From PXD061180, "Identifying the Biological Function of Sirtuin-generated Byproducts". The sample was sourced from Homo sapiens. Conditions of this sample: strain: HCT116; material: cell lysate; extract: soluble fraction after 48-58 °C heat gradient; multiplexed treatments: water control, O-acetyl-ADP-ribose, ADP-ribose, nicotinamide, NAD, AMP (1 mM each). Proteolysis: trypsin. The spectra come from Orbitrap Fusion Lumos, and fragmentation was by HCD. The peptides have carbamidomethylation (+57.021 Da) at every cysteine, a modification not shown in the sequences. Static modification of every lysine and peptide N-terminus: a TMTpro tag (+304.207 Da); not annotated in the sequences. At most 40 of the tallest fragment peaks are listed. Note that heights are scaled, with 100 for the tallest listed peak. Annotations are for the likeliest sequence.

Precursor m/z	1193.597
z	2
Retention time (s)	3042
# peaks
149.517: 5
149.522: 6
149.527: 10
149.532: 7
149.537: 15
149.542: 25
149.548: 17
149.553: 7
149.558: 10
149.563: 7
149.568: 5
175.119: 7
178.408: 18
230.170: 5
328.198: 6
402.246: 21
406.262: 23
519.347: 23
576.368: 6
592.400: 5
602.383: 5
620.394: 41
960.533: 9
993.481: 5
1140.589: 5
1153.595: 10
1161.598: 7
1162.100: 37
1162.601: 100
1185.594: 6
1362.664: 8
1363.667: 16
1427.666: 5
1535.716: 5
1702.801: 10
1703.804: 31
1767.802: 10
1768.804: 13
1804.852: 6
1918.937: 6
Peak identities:
175.119	y1
402.246	y3
406.262	b1
519.347	b2
592.400	a3
602.383	b3-H2O
620.394	b3
960.533	b7
1161.598	p-CH4SO 2+
1362.664	y12-CH4SO
1702.801	y16-CH4SO
Best hit: TLTPAGDLQETFSGM[Oxidation]DQVR (90%)
Mods: oxidation on M15
Formula: C95[13C]7H165N25[15N]2O36S
Monoisotopic mass: 2385.1807 Da
Matched intensity: 28%
Bond coverage: 6 of 18
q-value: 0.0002
From protein: Presequence protease, mitochondrial (PITRM1, Q5JRX3)
Location: 729-747
Order not shown by the fragments: P4-D7, L8-D16, Q17-V18